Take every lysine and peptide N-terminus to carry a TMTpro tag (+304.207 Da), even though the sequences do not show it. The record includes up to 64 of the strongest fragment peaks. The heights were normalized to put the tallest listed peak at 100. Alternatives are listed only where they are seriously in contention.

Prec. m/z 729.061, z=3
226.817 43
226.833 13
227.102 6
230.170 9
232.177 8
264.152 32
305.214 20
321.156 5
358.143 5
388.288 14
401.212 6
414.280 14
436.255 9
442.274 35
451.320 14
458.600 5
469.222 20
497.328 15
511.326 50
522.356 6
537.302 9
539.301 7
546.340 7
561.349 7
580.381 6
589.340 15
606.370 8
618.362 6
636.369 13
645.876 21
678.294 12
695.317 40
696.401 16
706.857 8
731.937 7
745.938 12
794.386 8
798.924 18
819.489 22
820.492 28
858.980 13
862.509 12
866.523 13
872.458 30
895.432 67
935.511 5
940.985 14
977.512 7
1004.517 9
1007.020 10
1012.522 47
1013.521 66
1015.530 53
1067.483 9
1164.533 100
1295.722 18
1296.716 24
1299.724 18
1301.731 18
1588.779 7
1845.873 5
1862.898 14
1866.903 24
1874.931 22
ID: HFKPGDTVPEMYR [99%]
Molecular formula: C87[13C]14H155N21[15N]4O26S
Intensity explained: 44%
Bonds covered: 8 of 12
Peak labels: y10+ at 1164.533; y7+ at 895.432; b3++ at 511.326; y5+ at 695.317; b1+ at 442.274; y12++ at 872.458; b6++ at 645.876; tag ion at 305.214; y3+ at 469.222; y11++ at 798.924; b7++ at 696.401; b2+ at 589.340; a1+ at 414.280; b10++ at 858.980; y5-NH3+ at 678.294; b8++ at 745.938; y9+ at 1067.483; y6+ at 794.386; a2+ at 561.349; int FK at 580.381; int PE at 227.102; y2-NH3+ at 321.156; int PEM at 358.143

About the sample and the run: Peptides were produced with trypsin as the protease. The peptides were measured on Orbitrap Fusion Lumos.